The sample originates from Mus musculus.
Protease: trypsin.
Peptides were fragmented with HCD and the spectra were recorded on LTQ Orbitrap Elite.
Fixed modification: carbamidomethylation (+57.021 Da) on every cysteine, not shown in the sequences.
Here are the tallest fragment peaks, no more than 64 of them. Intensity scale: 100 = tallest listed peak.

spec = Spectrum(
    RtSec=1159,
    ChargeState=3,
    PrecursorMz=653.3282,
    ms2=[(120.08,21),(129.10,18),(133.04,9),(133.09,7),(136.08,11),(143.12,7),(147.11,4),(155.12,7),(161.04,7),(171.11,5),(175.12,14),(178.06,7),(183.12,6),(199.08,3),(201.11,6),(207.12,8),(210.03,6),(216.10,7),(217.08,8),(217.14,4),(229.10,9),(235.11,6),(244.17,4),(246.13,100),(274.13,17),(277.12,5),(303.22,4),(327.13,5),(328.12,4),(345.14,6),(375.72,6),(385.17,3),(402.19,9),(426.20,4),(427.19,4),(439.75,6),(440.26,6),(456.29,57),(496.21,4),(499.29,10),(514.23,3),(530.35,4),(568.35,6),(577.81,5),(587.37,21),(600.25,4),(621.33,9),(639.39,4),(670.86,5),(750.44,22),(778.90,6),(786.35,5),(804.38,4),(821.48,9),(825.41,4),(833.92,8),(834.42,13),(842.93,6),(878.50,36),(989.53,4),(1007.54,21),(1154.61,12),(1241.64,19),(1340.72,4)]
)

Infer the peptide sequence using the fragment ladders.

The precursor appears at m/z 653.3282 with charge 3+; its neutral mass is 1956.963 Da.

y series read C-terminus first; origin at water plus a proton (19.018):
y1 175.12: +156.10 = R
y2 303.22: +128.10 = K
y4 530.35: +227.13 = possibly A + R, or L/I + N, or Q + V (order not shown)
y5 587.37: +57.02 = G
y6 750.44: +163.07 = Y
y7 821.48: +71.04 = A
y8 878.50: +57.02 = G
y9 1007.54: +129.04 = E
y10 1154.61: +147.07 = F
y11 1241.64: +87.03 = S
y12 1340.72: +99.08 = V
Difference between MH+ and the last y ion: 617.25 = a gap of unknown composition

Beginning at a proton (1.007), read the b ions from the N-terminus:
b2 274.13: +273.12 = possibly C(+57.02) + L/I, or S + W (order not shown)
b3 402.19: +128.06 = Q

Given the precursor mass, the b ion at 402.19 and the y ion at 1340.72 break bonds that are 216.07 apart: possibly D + T, or E + S (order not shown)

So far the sequence reads <gap 273.12>Q<gap 216.07>VSFEGAYG<gap 227.13>KR, with masses in place of the unread parts.

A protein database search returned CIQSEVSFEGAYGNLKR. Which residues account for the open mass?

C[Carbamidomethyl]I accounts for the 273.12 gap (calc. 273.115).
SE accounts for the 216.07 gap (calc. 216.075).
NL accounts for the 227.13 gap (calc. 227.127).
Its calculated mass is 1956.936 Da, and the precursor gives 1956.963.

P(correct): 0.90
Fragment ions: 120.08 imm F; 133.04 a1; 136.08 imm Y; 175.12 y1; 199.08 int SE-H2O; 207.12 int SF-CO; 216.10 int QS; 217.08 int SE; 235.11 int SF; 246.13 a2; 274.13 b2; 277.12 int FE; 303.22 y2; 327.13 int QSE-H2O; 345.14 int QSE; 375.72 y6++; 402.19 b3; 439.75 y8++; 440.26 y8++ 13C; 530.35 y4; 577.81 y10++; 587.37 y5; 600.25 b5-H2O; 621.33 y11++; 670.86 y12++; 750.44 y6; 778.90 y14++; 786.35 b7-H2O; 821.48 y7; 833.92 y15-H2O++; 834.42 y15-NH3++; 842.93 y15++; 878.50 y8; 989.53 y9-H2O; 1007.54 y9; 1154.61 y10; 1241.64 y11; 1340.72 y12